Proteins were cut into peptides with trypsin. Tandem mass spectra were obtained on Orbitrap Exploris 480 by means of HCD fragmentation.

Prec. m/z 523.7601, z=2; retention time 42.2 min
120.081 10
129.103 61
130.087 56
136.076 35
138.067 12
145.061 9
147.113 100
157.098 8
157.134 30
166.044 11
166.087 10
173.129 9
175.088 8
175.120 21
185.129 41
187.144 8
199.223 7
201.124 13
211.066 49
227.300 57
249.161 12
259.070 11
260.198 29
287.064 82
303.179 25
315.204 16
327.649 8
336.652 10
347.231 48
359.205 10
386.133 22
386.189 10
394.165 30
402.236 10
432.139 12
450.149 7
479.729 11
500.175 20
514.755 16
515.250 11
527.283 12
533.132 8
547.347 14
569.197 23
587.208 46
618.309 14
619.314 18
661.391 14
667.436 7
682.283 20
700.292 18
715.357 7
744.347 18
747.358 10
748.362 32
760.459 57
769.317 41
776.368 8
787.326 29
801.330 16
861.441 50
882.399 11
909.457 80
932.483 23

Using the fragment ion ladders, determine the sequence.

With m/z 523.7601 and charge 2+, the precursor has a neutral mass of 1045.506 Da.

Start at 19.018 (water plus a proton) and follow the y series from the C-terminus:
y1 147.113: +128.095 = K
y2 260.198: +113.085 = L/I
y3 347.231: +87.033 = S
y5 547.347: +200.116 = perhaps L/I + S, or T + V (order unknown)
y6 661.391: +114.044 = N
y7 760.459: +99.068 = V
y8 909.457: +148.998 = C(+45.99)
End of the y ladder to MH+: 137.06 = H

We read the b series from the N-terminus, starting from a proton (1.007):
b2 287.064: +286.057 = perhaps C(+45.99) + H (order unknown)
b3 386.133: +99.069 = V
b4 500.175: +114.042 = N
b5 587.208: +87.033 = S
b6 700.292: +113.084 = L/I
b7 787.326: +87.034 = S
Delta mass, final b ion to full peptide (MH+ minus water): 241.18 = perhaps K + L/I (order unknown)

The peptide assignment is HC(+45.99)VNSISLK, for which the calculated mass is 1045.505 Da. Note that the steps do not separate L from I.

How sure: 99%
Marked peaks:
147.11: y1
287.06: b2
909.46: y8
129.10: y1-H2O
760.46: y7
130.09: y1-NH3
347.23: y3
587.21: b5
769.32: b7-H2O
394.17: b7^2
260.20: y2
787.33: b7
569.20: b5-H2O
386.13: b3
682.28: b6-H2O
500.18: b4
700.29: b6
514.76: parent-H2O^2
661.39: y6
547.35: y5
201.12: internal-SI
882.40: b8-H2O
515.25: parent-NH3^2
259.07: a2
173.13: internal-SI-CO
450.15: internal-C(+45.99)VNS